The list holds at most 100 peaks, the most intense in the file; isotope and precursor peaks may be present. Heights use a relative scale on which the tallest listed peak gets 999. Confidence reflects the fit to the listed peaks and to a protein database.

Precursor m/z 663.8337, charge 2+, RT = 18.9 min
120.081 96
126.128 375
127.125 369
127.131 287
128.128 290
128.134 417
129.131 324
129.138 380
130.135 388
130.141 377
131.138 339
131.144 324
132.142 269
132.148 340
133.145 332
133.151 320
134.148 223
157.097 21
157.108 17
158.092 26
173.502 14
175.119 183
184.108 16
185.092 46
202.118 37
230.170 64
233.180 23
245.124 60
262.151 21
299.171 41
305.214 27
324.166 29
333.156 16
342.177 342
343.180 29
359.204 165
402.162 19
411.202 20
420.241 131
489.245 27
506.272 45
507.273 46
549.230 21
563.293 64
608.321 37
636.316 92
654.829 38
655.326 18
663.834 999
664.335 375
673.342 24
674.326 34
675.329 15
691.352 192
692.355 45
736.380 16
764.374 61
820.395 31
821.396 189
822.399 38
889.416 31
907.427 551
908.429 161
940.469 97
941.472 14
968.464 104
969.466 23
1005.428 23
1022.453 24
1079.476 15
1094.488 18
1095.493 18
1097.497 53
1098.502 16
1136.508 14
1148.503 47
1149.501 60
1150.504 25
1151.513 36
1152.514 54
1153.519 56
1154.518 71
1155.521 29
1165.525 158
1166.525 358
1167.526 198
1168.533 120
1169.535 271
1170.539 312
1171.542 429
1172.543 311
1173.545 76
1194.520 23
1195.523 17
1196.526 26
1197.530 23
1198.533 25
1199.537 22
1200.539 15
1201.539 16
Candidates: {"(+304.21)-DSEQGFPSR": "almost certain, 99%"}
PTMs: a TMTpro tag on the N-terminus; Elemental formula: C50[13C]7H88N14[15N]2O20; Calculated monoisotopic mass: 1325.6536 Da; Precursor mass error: -0.6 ppm; Backbone bonds with an ion: 8 of 8; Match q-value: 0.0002; Neutral mass: 1325.653 Da
Matched peaks:
immonium F: 120.08
tag reporter: 126.13
tag reporter: 127.13
tag reporter: 127.13
tag reporter: 128.13
tag reporter: 128.13
tag reporter: 129.13
tag reporter: 129.14
tag reporter: 130.14
tag reporter: 130.14
tag reporter: 131.14
tag reporter: 131.14
tag reporter: 132.14
tag reporter: 132.15
tag reporter: 133.15
tag reporter: 133.15
tag reporter: 134.15
internal-PS-28: 157.10
y1-18: 157.11
y1-17: 158.09
y1: 175.12
internal-PS: 185.09
y2-17: 245.12
y2: 262.15
cleaved tag: 305.21
internal-QGF: 333.16
y3-17: 342.18
y3-17+i: 343.18
y3: 359.20
internal-SEQG: 402.16
b1: 420.24
y4-17: 489.25
y4: 506.27
b2: 507.27
y5: 563.29
a3: 608.32
b3: 636.32
prec-18^2: 654.83
prec-18^2+i: 655.33
prec^2: 663.83
prec^2+i: 664.34
y6-18: 673.34
y6-17: 674.33
y6-17+i: 675.33
y6: 691.35
y6+i: 692.36
a4: 736.38
b4: 764.37
y7: 820.40
b5: 821.40
b5+i: 822.40
y8-18: 889.42
y8: 907.43
y8+i: 908.43
a6: 940.47
a6+i: 941.47
b6: 968.46
b6+i: 969.47

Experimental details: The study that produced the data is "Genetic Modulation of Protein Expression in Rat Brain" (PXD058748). Sampled organism(s): Rattus norvegicus. Sample conditions: material: whole brain. Digestion of the proteins employed trypsin. Instrument: Orbitrap Fusion, HCD.